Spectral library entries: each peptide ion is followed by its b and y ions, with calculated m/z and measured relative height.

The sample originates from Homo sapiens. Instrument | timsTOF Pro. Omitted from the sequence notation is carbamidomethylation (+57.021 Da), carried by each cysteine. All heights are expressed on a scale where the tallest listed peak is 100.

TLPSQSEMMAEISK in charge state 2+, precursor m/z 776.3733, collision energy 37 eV
678.349	73	y6
743.357	68	b7
809.390	100	y7
1025.464	64	y9
1240.555	74	y11
1337.608	51	y12

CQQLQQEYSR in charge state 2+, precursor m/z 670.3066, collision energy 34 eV
289.096	63	b2
530.239	65	b4
554.257	43	y4
682.315	44	y5
810.374	31	y6
915.399	44	b7
923.458	52	y7
1051.517	100	y8

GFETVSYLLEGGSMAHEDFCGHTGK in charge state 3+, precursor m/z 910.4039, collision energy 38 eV
305.182	100	y3
621.288	66	b6
897.435	57	b8
916.888	72	y17^2
921.388	8	y8
973.430	51	y18^2
1010.519	39	b9
1054.962	65	y19^2
1098.478	49	y20^2
1148.012	43	y21^2

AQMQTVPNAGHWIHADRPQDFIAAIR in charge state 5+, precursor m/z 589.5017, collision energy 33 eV
200.103	51	b2
430.277	32	y4
459.202	61	b4
543.361	28	y5
560.250	33	b5
593.838	100	y10^2
651.352	27	y11^2
686.870	55	y12^2
690.430	25	y6
755.400	28	y13^2
756.371	52	b7
805.457	7	y7
811.942	30	y14^2
904.981	59	y15^2
973.511	32	y16^2
1002.022	34	y17^2
1030.568	9	y9
1037.540	20	y18^2
1094.562	35	y19^2
1186.669	18	y10

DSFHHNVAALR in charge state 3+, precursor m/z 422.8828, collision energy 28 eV
288.203	54	y2
359.240	79	y3
369.651	66	b6^2
430.277	100	y4
459.257	70	y8^2
487.194	41	b4
529.346	68	y5
576.307	90	y10^2
624.253	45	b5
643.389	63	y6
738.295	51	b6
780.448	83	y7
917.506	40	y8

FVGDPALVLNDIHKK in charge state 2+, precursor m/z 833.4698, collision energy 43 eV
275.208	100	y2
304.166	17	b3
412.267	78	y3
419.193	91	b4
516.245	75	b5
525.351	50	y4
587.282	60	b6
700.366	92	b7
754.421	66	y6
799.435	55	b8
867.505	48	y7
966.573	17	y8
1079.657	65	y9
1150.694	38	y10
1247.747	80	y11
1254.673	45	b12
1362.774	67	y12
1419.795	18	y13

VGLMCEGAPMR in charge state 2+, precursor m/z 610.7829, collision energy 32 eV
270.181	44	b3
403.212	100	y3
474.249	68	y4
531.271	62	y5
660.313	87	y6
747.316	50	b7
820.344	65	y7
951.385	86	y8
1064.469	51	y9
1121.490	21	y10

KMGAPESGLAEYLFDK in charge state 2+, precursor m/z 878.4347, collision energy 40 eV
388.201	100	b4
409.208	52	y3
522.292	76	y4
614.297	76	b6
701.329	32	b7
871.434	57	b9
885.435	14	y7
942.471	82	b10
1055.541	82	y9
1234.577	31	b12
1368.668	35	y12

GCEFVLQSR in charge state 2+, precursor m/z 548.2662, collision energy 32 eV
218.059	4	b2
262.151	5	y2
347.102	19	b3
390.210	26	y3
494.170	6	b4
503.294	100	y4
593.239	5	b5
602.362	36	y5
706.323	6	b6
749.430	52	y6
834.381	4	b7
878.473	98	y7

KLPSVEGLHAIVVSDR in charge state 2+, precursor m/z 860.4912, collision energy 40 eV
377.178	65	y3
426.271	48	b4
476.246	54	y4
525.340	67	b5
575.315	44	y5
654.382	58	b6
688.399	41	y6
711.404	44	b7
759.436	100	y7
824.488	36	b8
896.495	68	y8
961.547	56	b9
1009.579	20	y9
1066.600	62	y10
1145.668	28	b11
1195.643	6	y11
1244.736	47	b12
1294.711	22	y12
1381.743	25	y13
1478.796	65	y14

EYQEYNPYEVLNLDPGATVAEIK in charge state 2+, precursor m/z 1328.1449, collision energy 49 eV
421.172	78	b3
460.277	76	y4
550.214	73	b4
559.345	78	y5
660.393	88	y6
713.278	74	b5
827.321	38	b6
885.504	89	y9
1000.531	66	y10
1087.437	48	b8
1113.615	62	y11
1216.479	27	b9
1227.658	100	y12
1315.548	81	b10
1340.742	56	y13
1428.632	57	b11
1568.853	46	y15

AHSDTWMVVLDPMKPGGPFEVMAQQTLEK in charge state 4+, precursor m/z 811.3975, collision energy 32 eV
276.155	39	y2
415.169	62	b7^2
464.703	62	b8^2
512.210	35	b5
514.237	78	b9^2
524.279	69	y9^2
628.292	76	b11^2
698.289	65	b6
746.404	40	y6
816.409	51	y15^2
817.441	90	y7
829.330	55	b7
911.934	73	b17^2
928.398	63	b8
948.482	22	y8
994.503	80	y18^2
1027.467	53	b9
1047.550	63	y9
1052.016	72	y19^2
1108.558	50	y20^2
1158.092	100	y21^2
1273.147	61	y23^2

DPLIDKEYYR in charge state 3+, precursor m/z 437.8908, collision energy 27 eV
338.182	40	y2
379.695	92	y5^2
437.209	36	y6^2
439.255	51	b4
493.751	100	y7^2
501.246	67	y3
630.288	21	y4
758.383	40	y5
873.410	30	y6